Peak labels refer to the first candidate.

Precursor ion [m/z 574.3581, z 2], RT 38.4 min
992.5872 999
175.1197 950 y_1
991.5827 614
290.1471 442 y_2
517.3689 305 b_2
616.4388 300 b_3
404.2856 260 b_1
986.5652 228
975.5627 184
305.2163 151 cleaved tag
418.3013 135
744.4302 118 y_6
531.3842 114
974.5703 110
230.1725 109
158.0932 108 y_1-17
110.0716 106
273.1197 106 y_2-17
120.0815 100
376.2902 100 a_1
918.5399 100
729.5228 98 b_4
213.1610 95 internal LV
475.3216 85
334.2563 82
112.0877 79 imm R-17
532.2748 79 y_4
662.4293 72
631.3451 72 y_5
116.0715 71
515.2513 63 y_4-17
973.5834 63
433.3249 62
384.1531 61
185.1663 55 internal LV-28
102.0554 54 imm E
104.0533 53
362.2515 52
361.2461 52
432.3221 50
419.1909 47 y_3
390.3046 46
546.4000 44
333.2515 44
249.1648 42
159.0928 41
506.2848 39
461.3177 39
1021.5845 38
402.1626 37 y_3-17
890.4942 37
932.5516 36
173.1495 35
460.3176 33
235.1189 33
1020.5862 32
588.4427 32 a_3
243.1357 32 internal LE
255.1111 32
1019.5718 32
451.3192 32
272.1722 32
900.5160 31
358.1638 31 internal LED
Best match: [+304.2071]-VLVLEDR
How sure: 0.99
Other possibilities: none found
Modifications: a TMTpro tag on the N-terminus
Molecular formula: C45[13C]7H91N11[15N]2O15
Monoisotopic mass: 1146.6933 Da
Matched intensity: 46%
Backbone bonds with an ion: 6 of 6
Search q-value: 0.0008
Taxon: Mus musculus
Observed mass: 1146.702 Da
Stretches of unproven order: none

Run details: The sample comes from Mus musculus. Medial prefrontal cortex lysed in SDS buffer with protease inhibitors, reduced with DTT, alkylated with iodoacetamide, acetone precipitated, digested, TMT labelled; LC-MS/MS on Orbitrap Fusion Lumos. Experimental condition: material: medial prefrontal cortex. For digestion, trypsin was used. Spectra were acquired on Orbitrap Fusion Lumos.